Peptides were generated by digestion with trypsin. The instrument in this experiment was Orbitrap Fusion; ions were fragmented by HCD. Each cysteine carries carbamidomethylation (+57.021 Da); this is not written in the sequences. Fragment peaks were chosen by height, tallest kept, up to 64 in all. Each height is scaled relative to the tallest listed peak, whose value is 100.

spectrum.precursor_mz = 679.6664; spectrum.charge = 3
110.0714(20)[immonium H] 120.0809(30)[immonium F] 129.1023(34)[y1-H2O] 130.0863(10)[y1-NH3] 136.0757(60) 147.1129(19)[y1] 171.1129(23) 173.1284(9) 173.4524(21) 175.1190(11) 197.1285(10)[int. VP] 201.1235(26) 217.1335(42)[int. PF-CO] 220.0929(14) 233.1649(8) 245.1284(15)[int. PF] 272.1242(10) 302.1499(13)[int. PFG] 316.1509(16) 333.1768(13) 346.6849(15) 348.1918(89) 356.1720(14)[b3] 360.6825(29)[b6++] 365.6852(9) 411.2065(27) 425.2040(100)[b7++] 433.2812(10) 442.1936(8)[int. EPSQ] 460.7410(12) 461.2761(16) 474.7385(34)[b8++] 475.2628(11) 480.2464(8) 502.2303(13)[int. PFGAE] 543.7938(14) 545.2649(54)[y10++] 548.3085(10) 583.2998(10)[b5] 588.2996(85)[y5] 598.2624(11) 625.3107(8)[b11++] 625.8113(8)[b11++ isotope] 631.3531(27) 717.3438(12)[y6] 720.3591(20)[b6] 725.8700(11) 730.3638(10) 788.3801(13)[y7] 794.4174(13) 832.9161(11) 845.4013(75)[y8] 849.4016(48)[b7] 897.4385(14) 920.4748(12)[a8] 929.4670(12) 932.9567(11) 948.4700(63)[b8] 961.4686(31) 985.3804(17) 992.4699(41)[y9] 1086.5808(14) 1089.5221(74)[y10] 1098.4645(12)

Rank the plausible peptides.
FAHLNHEVPFGAEPSQEK
P(correct): 99%

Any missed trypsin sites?
Count: 0.

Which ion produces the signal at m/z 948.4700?
That's b8 at m/z 948.4700, in other words the first 8 residues (FAHLNHEV), charge 1+.